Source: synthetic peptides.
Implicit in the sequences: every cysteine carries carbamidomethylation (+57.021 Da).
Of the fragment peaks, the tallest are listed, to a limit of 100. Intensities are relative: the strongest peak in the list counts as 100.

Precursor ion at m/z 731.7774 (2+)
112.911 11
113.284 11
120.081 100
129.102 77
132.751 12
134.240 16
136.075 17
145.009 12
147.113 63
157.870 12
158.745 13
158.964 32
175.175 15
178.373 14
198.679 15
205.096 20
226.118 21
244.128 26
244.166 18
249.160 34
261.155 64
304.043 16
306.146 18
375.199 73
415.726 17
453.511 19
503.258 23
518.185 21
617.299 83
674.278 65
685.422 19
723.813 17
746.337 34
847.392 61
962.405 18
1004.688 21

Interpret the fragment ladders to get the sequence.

Precursor m/z = 731.7774, charge = 2+, neutral mass = 1461.540 Da.

y series, reading in from the C-terminus, initial value water plus a proton (19.018):
y1 147.113: +128.095 = K
y2 261.155: +114.042 = N
y3 375.199: +114.044 = N
y4 503.258: +128.059 = Q
y5 617.299: +114.041 = N
y6 746.337: +129.038 = E
y7 847.392: +101.055 = T
y8 962.405: +115.013 = D
From the final y ion to the full peptide (MH+): 500.14 = an unread stretch

The steps fix [500.14 Da]DTENQNNK, where a mass stands for residues that they leave open.

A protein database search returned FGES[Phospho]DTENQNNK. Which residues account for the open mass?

500.14 = FGES[Phospho] (calculated 500.131)
The whole peptide comes to 1461.541 Da, against 1461.540 measured.

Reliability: secure, 99%
Labelled peaks: y1 +K at 147.113, y2 +N at 261.155, y3 +N at 375.199, y4 +Q at 503.258, y5 +N at 617.299, y6 +E at 746.337, y7 +T at 847.392, y8 +D at 962.405, b2 +FG at 205.096, y1-H2O at 129.102, y2-NH3 at 244.128, b5-H3PO4 at 518.185, a3 at 306.146, imm F at 120.081